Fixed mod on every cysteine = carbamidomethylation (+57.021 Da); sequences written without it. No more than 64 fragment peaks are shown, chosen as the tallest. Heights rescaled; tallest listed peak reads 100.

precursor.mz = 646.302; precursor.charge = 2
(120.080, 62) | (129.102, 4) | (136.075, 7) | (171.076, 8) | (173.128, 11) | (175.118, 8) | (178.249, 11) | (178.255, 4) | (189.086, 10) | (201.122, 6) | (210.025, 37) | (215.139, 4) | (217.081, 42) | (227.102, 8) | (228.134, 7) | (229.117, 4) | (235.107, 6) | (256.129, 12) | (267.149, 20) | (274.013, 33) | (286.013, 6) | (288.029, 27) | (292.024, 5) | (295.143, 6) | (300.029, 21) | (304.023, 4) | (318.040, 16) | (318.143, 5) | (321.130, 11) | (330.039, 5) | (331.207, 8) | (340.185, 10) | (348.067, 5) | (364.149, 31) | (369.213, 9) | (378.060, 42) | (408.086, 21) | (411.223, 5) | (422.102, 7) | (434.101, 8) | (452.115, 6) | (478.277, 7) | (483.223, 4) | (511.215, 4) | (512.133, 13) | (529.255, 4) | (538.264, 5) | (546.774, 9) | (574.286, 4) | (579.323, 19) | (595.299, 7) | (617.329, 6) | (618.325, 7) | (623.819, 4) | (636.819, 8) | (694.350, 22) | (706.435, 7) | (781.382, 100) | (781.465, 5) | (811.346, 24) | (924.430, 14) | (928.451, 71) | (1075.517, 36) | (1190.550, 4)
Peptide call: TDFFSDTFGVR
Est. probability: 99%
Lower-ranked matches: n/a
Modified residues: none; Molecular formula: C59H82N14O19; Share of listed intensity explained: 50%; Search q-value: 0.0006; Measured neutral mass: 1290.589 Da; Order not shown by the fragments: G9-V10
Fragment matches:
(120.080, 62) = imm(F) | (129.102, 4) = ? | (136.075, 7) = ? | (171.076, 8) = ? | (173.128, 11) = ? | (175.118, 8) = y1 | (178.249, 11) = ? | (178.255, 4) = ? | (189.086, 10) = a2 | (201.122, 6) = ? | (210.025, 37) = ? | (215.139, 4) = ? | (217.081, 42) = b2 | (227.102, 8) = ? | (228.134, 7) = ? | (229.117, 4) = ? | (235.107, 6) = int(FS) | (256.129, 12) = ? | (267.149, 20) = int(FF-28) | (274.013, 33) = ? | (286.013, 6) = ? | (288.029, 27) = ? | (292.024, 5) = ? | (295.143, 6) = int(FF) | (300.029, 21) = ? | (304.023, 4) = ? | (318.040, 16) = ? | (318.143, 5) = ? | (321.130, 11) = ? | (330.039, 5) = ? | (331.207, 8) = y3 | (340.185, 10) = ? | (348.067, 5) = ? | (364.149, 31) = b3 | (369.213, 9) = ? | (378.060, 42) = ? | (408.086, 21) = ? | (411.223, 5) = ? | (422.102, 7) = ? | (434.101, 8) = ? | (452.115, 6) = ? | (478.277, 7) = y4 | (483.223, 4) = a4 | (511.215, 4) = b4 | (512.133, 13) = ? | (529.255, 4) = y9-18^2+ | (538.264, 5) = y9^2+ | (546.774, 9) = ? | (574.286, 4) = ? | (579.323, 19) = y5 | (595.299, 7) = ? | (617.329, 6) = ? | (618.325, 7) = ? | (623.819, 4) = ? | (636.819, 8) = ? | (694.350, 22) = y6 | (706.435, 7) = ? | (781.382, 100) = y7 | (781.465, 5) = ? | (811.346, 24) = ? | (924.430, 14) = ? | (928.451, 71) = y8 | (1075.517, 36) = y9 | (1190.550, 4) = y10

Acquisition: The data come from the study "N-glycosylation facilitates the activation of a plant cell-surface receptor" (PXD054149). Origin (species): Arabidopsis thaliana. Digestion: trypsin. Instrument: Orbitrap Fusion Lumos, HCD.